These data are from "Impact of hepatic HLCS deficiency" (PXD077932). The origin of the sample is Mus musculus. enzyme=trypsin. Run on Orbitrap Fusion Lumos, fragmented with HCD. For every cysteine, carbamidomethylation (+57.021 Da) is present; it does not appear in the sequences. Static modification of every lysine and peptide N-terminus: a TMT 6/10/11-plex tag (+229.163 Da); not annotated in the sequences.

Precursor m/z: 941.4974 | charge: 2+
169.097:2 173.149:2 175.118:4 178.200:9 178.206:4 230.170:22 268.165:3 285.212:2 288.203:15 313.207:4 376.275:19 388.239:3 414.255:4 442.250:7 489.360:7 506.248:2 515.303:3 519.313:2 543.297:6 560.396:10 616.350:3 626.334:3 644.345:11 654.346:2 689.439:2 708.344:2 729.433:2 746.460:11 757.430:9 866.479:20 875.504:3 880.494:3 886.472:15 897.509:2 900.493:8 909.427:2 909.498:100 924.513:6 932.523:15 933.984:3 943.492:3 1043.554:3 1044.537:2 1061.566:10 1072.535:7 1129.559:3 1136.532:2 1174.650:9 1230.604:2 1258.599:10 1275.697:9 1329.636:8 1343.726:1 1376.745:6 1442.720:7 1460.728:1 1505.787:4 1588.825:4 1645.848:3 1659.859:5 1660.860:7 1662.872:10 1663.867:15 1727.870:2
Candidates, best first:
* M(+15.99)ETTIEGEGEALK: almost certain, 99%
Modifications: oxidation on M1; Chemical formula: C74[13C]8H138N16[15N]2O29S; Calculated mass: 1880.9807 Da; Cleavages seen: 12 of 12; Neutral mass: 1880.980 Da; Order taken from the database: none
Ion assignments: {"parent-CH4SO^2": 909.498, "tag ion": 230.170, "y1": 376.275, "y7": 932.523, "b6-CH4SO": 886.472, "b4-CH4SO": 644.345, "y5": 746.460, "y8": 1061.566, "y3": 560.396, "b10-CH4SO": 1258.599, "y10": 1275.697, "y9": 1174.650, "b5-CH4SO": 757.430, "b11-CH4SO": 1329.636, "y2": 489.360, "b2-CH4SO": 442.250, "b8-CH4SO": 1072.535, "b12-CH4SO": 1442.720, "b3-CH4SO": 543.297, "y11": 1376.745, "y12": 1505.787, "y6": 875.504, "b7-CH4SO": 943.492, "y8-H2O": 1043.554, "b9-CH4SO": 1129.559, "y4": 689.439, "y5-NH3": 729.433, "y8-NH3": 1044.537, "b4": 708.344, "b8": 1136.532, "b2": 506.248}